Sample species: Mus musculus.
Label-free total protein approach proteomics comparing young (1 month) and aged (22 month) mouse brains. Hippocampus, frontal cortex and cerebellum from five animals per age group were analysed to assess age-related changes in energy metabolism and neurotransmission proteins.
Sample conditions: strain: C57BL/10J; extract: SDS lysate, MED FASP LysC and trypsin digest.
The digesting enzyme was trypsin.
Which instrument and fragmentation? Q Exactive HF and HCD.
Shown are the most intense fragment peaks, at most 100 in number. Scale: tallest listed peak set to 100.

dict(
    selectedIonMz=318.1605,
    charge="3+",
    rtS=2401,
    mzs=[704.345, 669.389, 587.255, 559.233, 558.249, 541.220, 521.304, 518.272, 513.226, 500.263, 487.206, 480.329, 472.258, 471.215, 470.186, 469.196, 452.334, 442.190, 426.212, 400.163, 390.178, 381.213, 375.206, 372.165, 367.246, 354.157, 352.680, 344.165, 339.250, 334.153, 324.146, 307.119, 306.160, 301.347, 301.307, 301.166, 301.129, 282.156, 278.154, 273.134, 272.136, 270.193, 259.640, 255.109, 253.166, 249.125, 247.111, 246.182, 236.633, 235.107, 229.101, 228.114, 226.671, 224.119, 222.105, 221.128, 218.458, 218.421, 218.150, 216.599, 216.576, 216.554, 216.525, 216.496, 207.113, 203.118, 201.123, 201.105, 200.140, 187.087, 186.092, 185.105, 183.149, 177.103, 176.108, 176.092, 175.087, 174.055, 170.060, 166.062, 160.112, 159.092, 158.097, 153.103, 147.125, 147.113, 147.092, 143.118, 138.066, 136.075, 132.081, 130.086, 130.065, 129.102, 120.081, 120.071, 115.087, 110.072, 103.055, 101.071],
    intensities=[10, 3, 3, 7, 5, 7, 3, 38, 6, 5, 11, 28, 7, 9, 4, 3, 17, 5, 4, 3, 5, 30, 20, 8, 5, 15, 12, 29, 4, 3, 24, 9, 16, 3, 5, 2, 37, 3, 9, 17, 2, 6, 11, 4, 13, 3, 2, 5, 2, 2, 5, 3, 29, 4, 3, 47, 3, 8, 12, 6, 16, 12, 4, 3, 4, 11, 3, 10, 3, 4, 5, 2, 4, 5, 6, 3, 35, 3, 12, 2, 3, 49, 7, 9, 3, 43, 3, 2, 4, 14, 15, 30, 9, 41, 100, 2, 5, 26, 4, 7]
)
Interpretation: TFGEEIEK
Confidence: 65%
Other possibilities: something else - 35%
Interpreted peaks: y1+ (147.113), y4+ (518.272), y4++ (259.640), y6+ (704.345), y6++ (352.680), y7++ (426.212), b2+ (249.125), y1-H2O+ (129.102), y1-NH3+ (130.086), y4-H2O+ (500.263), y6-NH3++ (344.165), a2+ (221.128), a3+ (278.154), imm(F) (120.081)